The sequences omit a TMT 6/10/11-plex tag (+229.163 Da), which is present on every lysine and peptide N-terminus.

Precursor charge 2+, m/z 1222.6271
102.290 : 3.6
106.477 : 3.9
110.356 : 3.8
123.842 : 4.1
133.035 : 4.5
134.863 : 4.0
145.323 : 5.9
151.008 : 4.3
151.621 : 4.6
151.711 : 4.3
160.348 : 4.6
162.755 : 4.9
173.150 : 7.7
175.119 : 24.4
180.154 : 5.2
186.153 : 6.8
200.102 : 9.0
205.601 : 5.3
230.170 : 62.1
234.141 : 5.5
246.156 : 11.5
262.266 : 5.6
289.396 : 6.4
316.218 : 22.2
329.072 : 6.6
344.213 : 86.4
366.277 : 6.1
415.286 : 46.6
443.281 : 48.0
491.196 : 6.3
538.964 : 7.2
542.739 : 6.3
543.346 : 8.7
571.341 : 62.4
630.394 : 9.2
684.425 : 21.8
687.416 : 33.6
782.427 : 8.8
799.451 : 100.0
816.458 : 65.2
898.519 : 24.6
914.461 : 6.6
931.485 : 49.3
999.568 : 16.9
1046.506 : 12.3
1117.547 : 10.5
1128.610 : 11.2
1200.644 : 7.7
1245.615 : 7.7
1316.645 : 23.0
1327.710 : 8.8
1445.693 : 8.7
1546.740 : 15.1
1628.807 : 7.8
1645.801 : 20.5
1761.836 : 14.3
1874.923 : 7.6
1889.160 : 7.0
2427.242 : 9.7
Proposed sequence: NVQLDVTEAQADDEGGTLIAR, probability 99%
Calculated monoisotopic mass: 2443.2394 Da
Share of listed intensity explained: 83%
Taxon: Canis lupus
Observed mass: 2443.240 Da
Residues the ladder does not order: G16-I19
Fragment ions: 175.119 is y1, 246.156 is y2, 630.394 is y6, 687.416 is y7, 816.458 is y8, 931.485 is y9, 1046.506 is y10, 1117.547 is y11, 1245.615 is y12, 1316.645 is y13, 1445.693 is y14, 1546.740 is y15, 1645.801 is y16, 344.213 is b1, 443.281 is b2, 571.341 is b3, 684.425 is b4, 799.451 is b5, 898.519 is b6, 999.568 is b7, 1128.610 is b8, 1327.710 is b10, 1628.807 is b13, 914.461 is y9-NH3, 782.427 is b5-NH3, 316.218 is a1, 415.286 is a2, 543.346 is a3, 200.102 is int(AQ), 230.170 is intact tag

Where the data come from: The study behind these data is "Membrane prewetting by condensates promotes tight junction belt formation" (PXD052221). The sample comes from Canis lupus familiaris. Sample details: strain: MDCK-II. Protease used: trypsin. MS/MS acquired on Orbitrap Fusion Lumos.